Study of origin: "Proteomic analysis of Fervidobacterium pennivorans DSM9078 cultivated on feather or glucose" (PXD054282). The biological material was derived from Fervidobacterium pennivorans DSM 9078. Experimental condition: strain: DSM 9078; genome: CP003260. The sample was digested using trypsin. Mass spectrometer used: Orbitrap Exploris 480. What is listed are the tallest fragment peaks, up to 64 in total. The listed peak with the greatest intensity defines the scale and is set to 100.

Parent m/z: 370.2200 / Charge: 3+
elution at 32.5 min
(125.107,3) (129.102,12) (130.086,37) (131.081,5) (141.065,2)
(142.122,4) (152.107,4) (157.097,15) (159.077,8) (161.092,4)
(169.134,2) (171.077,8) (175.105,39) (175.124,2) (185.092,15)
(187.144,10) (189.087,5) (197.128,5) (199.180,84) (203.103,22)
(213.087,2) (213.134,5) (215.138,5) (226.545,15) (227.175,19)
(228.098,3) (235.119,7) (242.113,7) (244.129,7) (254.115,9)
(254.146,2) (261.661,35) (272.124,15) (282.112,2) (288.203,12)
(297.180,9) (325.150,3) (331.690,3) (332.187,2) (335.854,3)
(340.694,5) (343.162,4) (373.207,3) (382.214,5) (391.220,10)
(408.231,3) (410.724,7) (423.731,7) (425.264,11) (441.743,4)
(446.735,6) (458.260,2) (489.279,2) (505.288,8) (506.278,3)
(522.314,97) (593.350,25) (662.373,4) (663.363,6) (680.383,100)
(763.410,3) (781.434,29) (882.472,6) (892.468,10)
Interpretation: LLTTSAPHLR (0.99)
Modifications: none | Chemical formula: C49H85N15O14 | Calculated monoisotopic mass: 1107.6400 Da | Intensity explained: 71% | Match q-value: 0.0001 | Organism: Fervidobacterium pennivorans
Explained peaks: 288.203 = y2 | 425.264 = y3 | 213.134 = y3++ | 522.314 = y4 | 261.661 = y4++ | 593.350 = y5 | 297.180 = y5++ | 680.383 = y6 | 340.694 = y6++ | 781.434 = y7 | 391.220 = y7++ | 882.472 = y8 | 441.743 = y8++ | 227.175 = b2 | 408.231 = y3-NH3 | 505.288 = y4-NH3 | 662.373 = y6-H2O | 663.363 = y6-NH3 | 331.690 = y6-H2O++ | 382.214 = y7-H2O++ | 489.279 = y9-H2O++ | 199.180 = a2 | 131.081 = internal SA-CO | 141.065 = internal SA-H2O | 159.077 = internal SA | 161.092 = internal TS-CO | 171.077 = internal TS-H2O | 185.092 = internal TT-H2O | 187.144 = internal LT-CO | 189.087 = internal TS | 197.128 = internal LT-H2O | 203.103 = internal TT | 215.138 = internal LT | 235.119 = internal PH